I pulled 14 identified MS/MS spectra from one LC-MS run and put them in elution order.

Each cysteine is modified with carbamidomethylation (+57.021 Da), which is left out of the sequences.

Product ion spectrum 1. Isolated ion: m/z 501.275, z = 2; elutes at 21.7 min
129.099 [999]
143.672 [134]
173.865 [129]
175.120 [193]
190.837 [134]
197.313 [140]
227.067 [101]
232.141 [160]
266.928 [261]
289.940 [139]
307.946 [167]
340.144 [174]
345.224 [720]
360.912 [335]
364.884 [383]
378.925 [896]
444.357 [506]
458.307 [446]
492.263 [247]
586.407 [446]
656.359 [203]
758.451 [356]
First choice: QDGDKIIGR - secure, 99%
Explained intensity: 37%; Neutral mass: 1000.535 Da
Peak identities: y1 = 175.120; y2 = 232.141; y3 = 345.224; y4 = 458.307; y5 = 586.407; y7 = 758.451; b2-NH3 = 227.067; precursor-H2O^2+ = 492.263

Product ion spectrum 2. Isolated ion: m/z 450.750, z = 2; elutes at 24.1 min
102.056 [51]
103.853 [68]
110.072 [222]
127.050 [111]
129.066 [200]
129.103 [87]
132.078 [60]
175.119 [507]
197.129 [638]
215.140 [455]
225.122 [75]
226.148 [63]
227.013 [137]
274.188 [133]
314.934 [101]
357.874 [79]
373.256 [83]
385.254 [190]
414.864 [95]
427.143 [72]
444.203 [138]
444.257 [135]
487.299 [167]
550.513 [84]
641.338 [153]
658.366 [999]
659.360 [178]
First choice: EIGNNVVR - secure, 99%
Explained intensity: 50%; Neutral mass: 899.485 Da
Peak identities: y1 = 175.119; y2 = 274.188; y3 = 373.256; y4 = 487.299; y6 = 658.366; y6-NH3 = 641.338; b2-H2O = 225.122; a1 = 102.056; a2 = 215.140

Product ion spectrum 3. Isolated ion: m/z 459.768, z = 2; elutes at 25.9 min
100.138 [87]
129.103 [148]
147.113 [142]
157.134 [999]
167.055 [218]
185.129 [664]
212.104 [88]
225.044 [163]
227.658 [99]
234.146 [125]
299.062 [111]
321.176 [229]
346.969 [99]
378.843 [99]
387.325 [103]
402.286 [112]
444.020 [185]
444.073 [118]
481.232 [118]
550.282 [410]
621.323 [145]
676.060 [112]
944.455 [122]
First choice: ALLASAASSK - secure, 99%
Explained intensity: 61%; Neutral mass: 917.521 Da
Peak identities: y1 = 147.113; y2 = 234.146; y3 = 321.176; y6 = 550.282; y7 = 621.323; b2 = 185.129; y1-H2O = 129.103; a2 = 157.134

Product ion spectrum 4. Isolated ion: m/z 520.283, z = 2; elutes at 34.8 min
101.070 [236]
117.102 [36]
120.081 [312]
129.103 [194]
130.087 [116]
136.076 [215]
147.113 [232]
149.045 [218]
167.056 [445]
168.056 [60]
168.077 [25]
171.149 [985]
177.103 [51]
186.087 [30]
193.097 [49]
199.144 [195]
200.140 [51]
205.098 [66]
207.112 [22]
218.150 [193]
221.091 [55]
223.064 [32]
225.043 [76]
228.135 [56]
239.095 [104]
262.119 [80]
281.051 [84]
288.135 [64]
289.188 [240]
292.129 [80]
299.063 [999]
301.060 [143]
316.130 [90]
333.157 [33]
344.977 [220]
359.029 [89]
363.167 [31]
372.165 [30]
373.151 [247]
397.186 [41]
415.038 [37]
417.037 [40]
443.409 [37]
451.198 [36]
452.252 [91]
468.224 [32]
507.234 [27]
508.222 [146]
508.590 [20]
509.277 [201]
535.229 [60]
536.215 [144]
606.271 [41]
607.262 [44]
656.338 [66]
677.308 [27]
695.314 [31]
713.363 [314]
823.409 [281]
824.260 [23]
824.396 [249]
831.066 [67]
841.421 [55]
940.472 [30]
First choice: VVQGFGYAAK - secure, 99%
Explained intensity: 52%; Neutral mass: 1038.551 Da
Peak identities: y1 = 147.113; y2 = 218.150; y3 = 289.188; y4 = 452.252; y5 = 509.277; y6 = 656.338; y7 = 713.363; y8 = 841.421; b2 = 199.144; y1-H2O = 129.103; y1-NH3 = 130.087; y2-H2O = 200.140; y8-NH3 = 824.396; a2 = 171.149; internal GF-CO = 177.103; internal QG = 186.087; internal GY-CO = 193.097; internal GF = 205.098; internal GY = 221.091; internal VQ = 228.135; internal GFG = 262.119; internal GYA = 292.129; internal QGF = 333.157; internal GYAA = 363.167; Q immonium = 101.070; F immonium = 120.081; Y immonium = 136.076

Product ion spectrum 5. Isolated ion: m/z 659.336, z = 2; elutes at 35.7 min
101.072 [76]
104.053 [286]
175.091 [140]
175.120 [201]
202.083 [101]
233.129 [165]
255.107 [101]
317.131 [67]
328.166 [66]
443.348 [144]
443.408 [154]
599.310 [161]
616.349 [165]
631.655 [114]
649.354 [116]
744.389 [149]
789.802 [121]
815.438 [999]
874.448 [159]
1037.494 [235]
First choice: MANSVAQQIAER - probable, 90%
Explained intensity: 65%; Neutral mass: 1316.657 Da
Peak identities: y1 = 175.120; y5 = 616.349; y6 = 744.389; y7 = 815.438; b3 = 317.131; y5-NH3 = 599.310; a2 = 175.091; internal NS = 202.083; internal AQQ = 328.166; Q immonium = 101.072; M immonium = 104.053

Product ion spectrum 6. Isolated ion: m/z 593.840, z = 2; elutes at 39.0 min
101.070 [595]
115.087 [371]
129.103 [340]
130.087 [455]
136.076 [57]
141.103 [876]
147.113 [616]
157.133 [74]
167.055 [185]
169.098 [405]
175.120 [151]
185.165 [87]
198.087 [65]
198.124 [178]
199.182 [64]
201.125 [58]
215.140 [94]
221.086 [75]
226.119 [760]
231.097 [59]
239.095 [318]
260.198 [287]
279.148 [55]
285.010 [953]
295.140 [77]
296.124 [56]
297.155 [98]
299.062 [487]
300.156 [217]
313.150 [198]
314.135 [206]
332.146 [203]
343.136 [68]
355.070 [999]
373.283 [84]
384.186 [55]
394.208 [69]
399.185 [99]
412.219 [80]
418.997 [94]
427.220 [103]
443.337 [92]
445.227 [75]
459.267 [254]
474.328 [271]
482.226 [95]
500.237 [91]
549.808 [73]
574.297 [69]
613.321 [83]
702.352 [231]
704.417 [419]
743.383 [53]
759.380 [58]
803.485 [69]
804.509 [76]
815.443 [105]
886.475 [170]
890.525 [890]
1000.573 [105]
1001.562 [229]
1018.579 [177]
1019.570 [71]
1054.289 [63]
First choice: APQSVTETLIK - secure, 99%
Explained intensity: 49%; Neutral mass: 1185.665 Da
Peak identities: y1 = 147.113; y2 = 260.198; y3 = 373.283; y4 = 474.328; y6 = 704.417; y7 = 803.485; y8 = 890.525; y9 = 1018.579; b2 = 169.098; b3 = 297.155; b4 = 384.186; y1-H2O = 129.103; y1-NH3 = 130.087; y9-H2O = 1000.573; y9-NH3 = 1001.562; y10-NH3^2+ = 549.808; b3-H2O = 279.148; a2 = 141.103; internal PQS-H2O = 295.140; internal PQS = 313.150; internal TET-H2O = 314.135; internal TET = 332.146; internal PQSV = 412.219; internal TETL = 445.227; Q immonium = 101.070

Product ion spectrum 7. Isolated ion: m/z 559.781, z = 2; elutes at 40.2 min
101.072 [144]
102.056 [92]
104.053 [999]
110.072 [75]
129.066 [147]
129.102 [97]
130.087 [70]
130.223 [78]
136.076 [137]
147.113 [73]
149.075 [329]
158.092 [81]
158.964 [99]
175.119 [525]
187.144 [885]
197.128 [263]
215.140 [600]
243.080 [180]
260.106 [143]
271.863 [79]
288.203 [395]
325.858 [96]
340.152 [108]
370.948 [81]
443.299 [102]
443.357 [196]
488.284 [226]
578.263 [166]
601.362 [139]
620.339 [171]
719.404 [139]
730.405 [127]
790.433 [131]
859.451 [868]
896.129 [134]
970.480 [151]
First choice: MQEELAELR - secure, 99%
Explained intensity: 49%; Neutral mass: 1117.547 Da
Peak identities: y1 = 175.119; y2 = 288.203; y4 = 488.284; y5 = 601.362; y6 = 730.405; y7 = 859.451; b2 = 260.106; y1-NH3 = 158.092; y8-NH3 = 970.480; b2-NH3 = 243.080; Q immonium = 101.072; E immonium = 102.056; M immonium = 104.053

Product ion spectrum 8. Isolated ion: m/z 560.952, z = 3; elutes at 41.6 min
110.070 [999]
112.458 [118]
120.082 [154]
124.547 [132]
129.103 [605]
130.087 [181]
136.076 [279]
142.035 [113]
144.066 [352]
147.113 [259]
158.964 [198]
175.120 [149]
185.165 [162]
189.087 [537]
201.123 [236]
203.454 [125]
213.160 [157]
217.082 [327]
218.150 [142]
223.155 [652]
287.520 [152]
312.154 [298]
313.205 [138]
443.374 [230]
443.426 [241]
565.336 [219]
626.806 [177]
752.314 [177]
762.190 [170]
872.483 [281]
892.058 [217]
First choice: DTIVEDEEGKALYAK - probable, 90%
Explained intensity: 40%; Neutral mass: 1679.834 Da
Peak identities: y1 = 147.113; y2 = 218.150; y5 = 565.336; y11^2+ = 626.806; b2 = 217.082; y1-H2O = 129.103; y1-NH3 = 130.087; y2-NH3 = 201.123; b3-H2O = 312.154; a2 = 189.087; Y immonium = 136.076

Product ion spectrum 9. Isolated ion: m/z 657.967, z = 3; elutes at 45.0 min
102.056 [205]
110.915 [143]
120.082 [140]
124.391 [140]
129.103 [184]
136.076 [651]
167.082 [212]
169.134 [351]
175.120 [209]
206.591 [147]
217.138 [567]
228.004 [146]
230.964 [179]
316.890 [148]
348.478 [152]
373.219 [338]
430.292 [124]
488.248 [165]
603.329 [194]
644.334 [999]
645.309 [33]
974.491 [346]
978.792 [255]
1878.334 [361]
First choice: IMEMSNYETTQGVDTPR - probable, 90%
Explained intensity: 54%; Neutral mass: 1970.879 Da
Peak identities: y1 = 175.120; y3 = 373.219; y4 = 488.248; y6 = 644.334; y9 = 974.491; a2 = 217.138; E immonium = 102.056; Y immonium = 136.076

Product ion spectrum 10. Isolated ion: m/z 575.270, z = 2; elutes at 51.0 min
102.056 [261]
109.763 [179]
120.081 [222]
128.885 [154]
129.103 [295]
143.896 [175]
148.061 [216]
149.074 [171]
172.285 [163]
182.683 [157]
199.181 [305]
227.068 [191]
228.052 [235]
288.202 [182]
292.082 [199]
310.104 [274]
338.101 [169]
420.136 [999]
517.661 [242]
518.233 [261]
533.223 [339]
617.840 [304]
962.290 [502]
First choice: MCQIIIENE - probable, 95%
Explained intensity: 32%; Neutral mass: 1148.525 Da
Peak identities: y1 = 148.061; b2 = 292.082; b3 = 420.136; b4 = 533.223; E immonium = 102.056

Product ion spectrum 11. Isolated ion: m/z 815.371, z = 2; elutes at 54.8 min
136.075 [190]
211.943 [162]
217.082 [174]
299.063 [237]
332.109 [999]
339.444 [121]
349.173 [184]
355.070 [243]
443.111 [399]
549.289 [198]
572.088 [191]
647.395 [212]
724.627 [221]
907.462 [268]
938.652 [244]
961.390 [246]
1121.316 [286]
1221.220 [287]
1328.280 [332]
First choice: TDDLYDPNFSIDSK - probable, 90%
Explained intensity: 39%; Neutral mass: 1628.727 Da
Peak identities: y3 = 349.173; y5 = 549.289; y8 = 907.462; b2 = 217.082; b3 = 332.109; Y immonium = 136.075

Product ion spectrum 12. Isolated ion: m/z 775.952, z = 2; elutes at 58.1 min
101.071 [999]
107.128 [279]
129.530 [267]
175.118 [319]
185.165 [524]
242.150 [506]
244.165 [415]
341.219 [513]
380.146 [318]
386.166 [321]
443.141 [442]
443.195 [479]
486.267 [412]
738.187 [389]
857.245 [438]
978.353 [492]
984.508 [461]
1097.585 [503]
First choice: VLQLLNDVGIQNPK - probable, 90%
Explained intensity: 51%; Neutral mass: 1549.889 Da
Peak identities: y2 = 244.165; y4 = 486.267; y9 = 984.508; y10 = 1097.585; b3 = 341.219; a2 = 185.165; internal NDVG = 386.166; Q immonium = 101.071

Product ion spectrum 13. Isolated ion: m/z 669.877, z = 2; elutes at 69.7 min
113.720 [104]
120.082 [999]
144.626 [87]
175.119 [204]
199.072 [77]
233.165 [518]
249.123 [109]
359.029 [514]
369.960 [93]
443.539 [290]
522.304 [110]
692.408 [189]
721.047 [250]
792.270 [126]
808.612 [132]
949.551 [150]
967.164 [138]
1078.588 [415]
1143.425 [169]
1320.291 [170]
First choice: IFESGLGISLFR - probable, 90%
Explained intensity: 53%; Neutral mass: 1337.739 Da
Peak identities: y1 = 175.119; y4 = 522.304; y6 = 692.408; y9 = 949.551; y10 = 1078.588; a2 = 233.165; F immonium = 120.082

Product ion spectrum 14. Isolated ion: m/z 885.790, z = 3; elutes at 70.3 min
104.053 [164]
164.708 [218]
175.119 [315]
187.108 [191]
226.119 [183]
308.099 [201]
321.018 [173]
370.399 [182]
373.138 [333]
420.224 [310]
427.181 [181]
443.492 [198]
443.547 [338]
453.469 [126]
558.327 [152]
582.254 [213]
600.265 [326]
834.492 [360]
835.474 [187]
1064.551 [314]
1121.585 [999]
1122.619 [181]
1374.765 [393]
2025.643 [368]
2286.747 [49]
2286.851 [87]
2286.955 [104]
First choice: QEDVQPPPQMITGIGTEYINGVIR - probable, 90%
Explained intensity: 49%; Neutral mass: 2654.348 Da
Peak identities: y1 = 175.119; y5 = 558.327; y7 = 834.492; y10 = 1121.585; b3 = 373.138; b5 = 600.265; b5-H2O = 582.254; internal QP = 226.119; internal QPPP = 420.224; M immonium = 104.053

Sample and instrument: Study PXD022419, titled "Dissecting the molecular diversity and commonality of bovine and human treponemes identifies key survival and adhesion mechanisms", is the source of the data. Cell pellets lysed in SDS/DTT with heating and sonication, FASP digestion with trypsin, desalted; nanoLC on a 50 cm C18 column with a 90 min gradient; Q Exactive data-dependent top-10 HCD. Sample conditions: material: cell pellet. Protease used: trypsin. The instrument used was Q Exactive.